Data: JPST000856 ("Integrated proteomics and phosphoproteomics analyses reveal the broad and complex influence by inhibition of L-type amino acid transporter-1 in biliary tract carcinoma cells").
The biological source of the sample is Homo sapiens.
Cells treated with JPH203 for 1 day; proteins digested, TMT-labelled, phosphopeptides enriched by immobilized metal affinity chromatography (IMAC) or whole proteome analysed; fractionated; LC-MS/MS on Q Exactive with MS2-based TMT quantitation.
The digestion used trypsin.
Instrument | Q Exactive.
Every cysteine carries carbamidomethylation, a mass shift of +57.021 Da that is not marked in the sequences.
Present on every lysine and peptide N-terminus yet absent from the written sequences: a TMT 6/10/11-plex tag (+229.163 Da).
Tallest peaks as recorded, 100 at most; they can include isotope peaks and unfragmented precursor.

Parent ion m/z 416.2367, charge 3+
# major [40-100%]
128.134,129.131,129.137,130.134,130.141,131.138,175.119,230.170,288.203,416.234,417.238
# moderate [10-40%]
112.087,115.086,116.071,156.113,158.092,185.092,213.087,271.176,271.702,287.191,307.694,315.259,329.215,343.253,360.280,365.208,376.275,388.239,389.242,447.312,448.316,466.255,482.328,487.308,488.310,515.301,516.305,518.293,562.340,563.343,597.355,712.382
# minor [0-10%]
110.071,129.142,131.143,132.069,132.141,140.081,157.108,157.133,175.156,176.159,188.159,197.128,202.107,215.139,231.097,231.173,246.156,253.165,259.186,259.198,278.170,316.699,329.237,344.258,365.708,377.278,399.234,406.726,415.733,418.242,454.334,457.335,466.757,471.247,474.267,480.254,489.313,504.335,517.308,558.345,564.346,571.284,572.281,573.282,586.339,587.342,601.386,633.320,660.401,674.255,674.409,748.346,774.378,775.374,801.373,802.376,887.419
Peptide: LRDDTELR
Conf.: near certain
Competing matches: none
Mods: only the fixed ones
Elemental formula: C49[13C]4H92N15[15N]O18
Mass error: +0.2 ppm
Intensity explained: 62%
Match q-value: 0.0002
Taxon: Homo sapiens
Observed mass: 1245.688 Da
Marked peaks: 175.119 (y1), 288.203 (y2), 518.293 (y4), 633.320 (y5), 748.346 (y6), 343.253 (b1), 307.694 (b3++), 365.208 (b4++), 480.254 (b6++), 157.108 (y1-H2O), 158.092 (y1-NH3), 271.176 (y2-NH3), 399.234 (y3-H2O), 887.419 (y7-NH3), 482.328 (b2-NH3), 597.355 (b3-NH3), 712.382 (b4-NH3), 406.726 (b5-H2O++), 471.247 (b6-H2O++), 315.259 (a1), 416.234 (p+++), 112.087 (imm. R-NH3), 230.170 (tag ion), 128.134 (reporter ion), 129.131 (reporter ion), 129.137 (reporter ion), 129.142 (reporter ion), 130.134 (reporter ion), 130.141 (reporter ion), 131.138 (reporter ion), 131.143 (reporter ion), 132.141 (reporter ion isotope), 231.173 (tag ion isotope), 344.258 (b1 isotope), 365.708 (b4++ isotope)